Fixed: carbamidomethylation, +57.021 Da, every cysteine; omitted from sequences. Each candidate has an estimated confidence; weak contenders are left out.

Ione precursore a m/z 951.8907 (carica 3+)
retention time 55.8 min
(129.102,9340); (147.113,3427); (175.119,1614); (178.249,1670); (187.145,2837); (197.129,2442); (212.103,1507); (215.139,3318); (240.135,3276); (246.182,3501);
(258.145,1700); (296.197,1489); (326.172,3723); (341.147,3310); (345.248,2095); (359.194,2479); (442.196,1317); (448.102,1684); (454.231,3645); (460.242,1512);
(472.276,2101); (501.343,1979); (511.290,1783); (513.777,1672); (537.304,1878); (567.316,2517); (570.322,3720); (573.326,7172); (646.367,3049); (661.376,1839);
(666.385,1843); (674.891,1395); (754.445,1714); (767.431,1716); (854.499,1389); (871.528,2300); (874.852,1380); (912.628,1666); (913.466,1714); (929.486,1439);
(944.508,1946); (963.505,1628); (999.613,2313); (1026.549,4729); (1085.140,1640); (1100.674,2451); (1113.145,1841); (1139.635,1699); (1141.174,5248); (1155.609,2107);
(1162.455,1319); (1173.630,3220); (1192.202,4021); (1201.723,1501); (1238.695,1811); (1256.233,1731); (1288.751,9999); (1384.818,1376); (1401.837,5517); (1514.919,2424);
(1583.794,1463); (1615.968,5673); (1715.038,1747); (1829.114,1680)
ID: ITEKTPNELLVTLISTTKQLEGVVVK (99%)
Modifications: none
Formula: C128H225N31O41
Calculated mass: 2852.6474 Da
Error: +1.0 ppm
Share of listed intensity explained: 73%
Order not shown by the fragments: I1-T2, E3-K4, P6-E8, Q19-E21, G22-V23
Assignments: 129.102 is y1-H2O | 147.113 is y1 | 187.145 is a2 | 197.129 is b2-H2O | 212.103 is internal-PN | 215.139 is b2 | 240.135 is internal-EK-H2O | 246.182 is y2 | 258.145 is internal-EK | 326.172 is b3-H2O | 341.147 is internal-PNE | 345.248 is y3 | 359.194 is internal-TEK | 442.196 is internal-TPNE | 454.231 is internal-PNEL | 460.242 is internal-TEKT | 472.276 is b4 | 501.343 is y5 | 513.777 is b9^2 | 567.316 is internal-PNELL | 570.322 is b10^2 | 573.326 is b5 | 661.376 is b12-H2O^2 | 666.385 is internal-PNELLV | 854.499 is y8-NH3 | 871.528 is y8 | 913.466 is b8 | 999.613 is y9 | 1026.549 is b9 | 1100.674 is y10 | 1139.635 is b10 | 1141.174 is y21^2 | 1201.723 is y11 | 1238.695 is b11 | 1288.751 is y12 | 1384.818 is y13-NH3 | 1401.837 is y13 | 1514.919 is y14 | 1615.968 is y15 | 1715.038 is y16

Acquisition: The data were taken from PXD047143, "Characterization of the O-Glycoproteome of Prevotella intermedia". This sample is of Prevotella intermedia ATCC 25611 = DSM 20706 origin. The sample: strain: ATCC 25611. The proteins had been digested by trypsin. Measurements were performed with Orbitrap Fusion Lumos as the instrument.